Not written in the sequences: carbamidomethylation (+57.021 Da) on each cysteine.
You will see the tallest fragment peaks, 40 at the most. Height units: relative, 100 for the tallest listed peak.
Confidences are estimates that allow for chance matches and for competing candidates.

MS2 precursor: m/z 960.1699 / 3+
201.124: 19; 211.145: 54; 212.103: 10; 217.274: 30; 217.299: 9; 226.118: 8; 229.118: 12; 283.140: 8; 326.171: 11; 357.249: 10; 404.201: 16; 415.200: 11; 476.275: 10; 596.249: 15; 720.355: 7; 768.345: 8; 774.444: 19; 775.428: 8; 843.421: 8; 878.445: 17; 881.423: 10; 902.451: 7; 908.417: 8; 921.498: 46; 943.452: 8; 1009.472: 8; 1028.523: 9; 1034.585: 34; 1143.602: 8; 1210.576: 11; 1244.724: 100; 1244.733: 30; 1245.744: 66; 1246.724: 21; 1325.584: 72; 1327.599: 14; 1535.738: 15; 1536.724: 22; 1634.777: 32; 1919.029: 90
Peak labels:
- y4, 476.275
- y7, 774.444
- y8, 921.498
- y9, 1034.585
- y11, 1244.724
- b2, 229.118
- b12, 1325.584
- b14, 1535.738
- b15, 1634.777
- a2, 201.124
- int. DPL, 326.171
Shortlist:
  DISVLQCHGEADPLVPLIFGQLTVEK (highly likely, 90%)
Modifications: only the fixed ones
Theoretical neutral mass: 2877.4946 Da
Organism: Danio rerio
Residues whose order the peaks leave open: D1-I2, S3-D12, P13-L14, P16-L17, G20-L22, T23-K26

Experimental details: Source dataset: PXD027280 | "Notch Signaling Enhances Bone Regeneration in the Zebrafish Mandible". Organism of origin: Danio rerio. Sample details: material: regenerating mandible tissue. The proteins underwent trypsin digestion. Analysis was carried out on Q Exactive HF. Charge deconvolution was applied to those fragments whose charge was readable.